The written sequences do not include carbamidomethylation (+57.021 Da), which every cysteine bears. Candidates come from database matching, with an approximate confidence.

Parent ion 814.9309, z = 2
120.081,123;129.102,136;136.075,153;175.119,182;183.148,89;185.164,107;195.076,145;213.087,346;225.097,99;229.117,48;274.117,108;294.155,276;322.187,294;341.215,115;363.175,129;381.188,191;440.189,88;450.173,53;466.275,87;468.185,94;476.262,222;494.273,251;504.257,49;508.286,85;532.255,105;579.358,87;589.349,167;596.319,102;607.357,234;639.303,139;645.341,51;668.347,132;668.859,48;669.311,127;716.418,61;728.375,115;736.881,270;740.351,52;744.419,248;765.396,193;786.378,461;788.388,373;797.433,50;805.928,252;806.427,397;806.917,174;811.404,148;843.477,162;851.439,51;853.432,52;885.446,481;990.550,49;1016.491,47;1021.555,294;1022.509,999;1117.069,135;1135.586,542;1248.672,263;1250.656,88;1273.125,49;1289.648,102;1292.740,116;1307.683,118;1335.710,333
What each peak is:
- 120.081: imm. F
- 129.102: a2
- 175.119: y1
- 225.097: int(HS)
- 294.155: b3
- 322.187: y2
- 363.175: b4-H2O
- 381.188: b4
- 466.275: a5
- 476.262: b5-H2O
- 494.273: b5
- 579.358: a6
- 589.349: b6-H2O
- 607.357: b6
- 639.303: y5
- 645.341: b12-H2O++
- 668.347: y11++
- 716.418: a7
- 728.375: y12-NH3++
- 736.881: y12++
- 744.419: b7
- 765.396: y13++
- 786.378: y6
- 805.928: prec-H2O++
- 806.427: prec-NH3++
- 843.477: b8
- 885.446: y7
- 990.550: b9
- 1022.509: y8
- 1135.586: y9
- 1248.672: y10
- 1289.648: b12-H2O
- 1307.683: b12
- 1335.710: y11
Matches:
1. VGHSLLHVFSTEFR, probability 99%
Calculated monoisotopic mass: 1627.8471 Da | Error: +0.1 ppm | Explained intensity: 69% | Bonds covered: 11 of 13 | Species: Homo sapiens | Precursor neutral mass: 1627.847 Da | Stretches of unproven order: S10-E12

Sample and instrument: Sample source (organism): Homo sapiens. The sample: run type: fraction series; strain: Hep3B; material: cells; health: hepatocellular carcinoma; method: Q Exactive, data-dependent LC-MS/MS; fraction: fraction 18. MS/MS fragmentation: HCD.